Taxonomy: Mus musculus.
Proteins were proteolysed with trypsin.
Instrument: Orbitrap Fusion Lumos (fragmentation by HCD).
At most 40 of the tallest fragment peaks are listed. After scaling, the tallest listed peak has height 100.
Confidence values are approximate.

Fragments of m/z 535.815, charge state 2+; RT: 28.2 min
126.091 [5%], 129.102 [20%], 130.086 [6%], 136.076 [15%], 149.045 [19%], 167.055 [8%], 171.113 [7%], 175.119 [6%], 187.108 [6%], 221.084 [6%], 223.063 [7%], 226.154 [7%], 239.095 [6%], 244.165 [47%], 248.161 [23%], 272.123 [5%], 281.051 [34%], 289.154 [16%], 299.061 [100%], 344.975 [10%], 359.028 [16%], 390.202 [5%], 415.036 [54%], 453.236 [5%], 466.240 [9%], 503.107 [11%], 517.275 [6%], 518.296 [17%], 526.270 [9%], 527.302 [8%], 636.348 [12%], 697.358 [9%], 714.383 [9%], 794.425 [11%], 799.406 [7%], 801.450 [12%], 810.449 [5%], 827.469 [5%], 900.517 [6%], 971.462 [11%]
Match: (+42.01)-KVEAPFIPK - 90%
Modifications: acetylation on the N-terminus; Calculated mass: 1069.6172 Da; Cleavages seen: 4 of 8; Precursor neutral mass: 1069.615 Da
Labelled peaks: y1-H2O at 129.102, y1-NH3 at 130.086, b1 at 171.113, y2-H2O at 226.154, y2 at 244.165, b4-NH3 at 453.236, p-NH3++ at 527.302, b6-NH3 at 697.358, b6 at 714.383, y7 at 801.450, b7 at 827.469, y8 at 900.517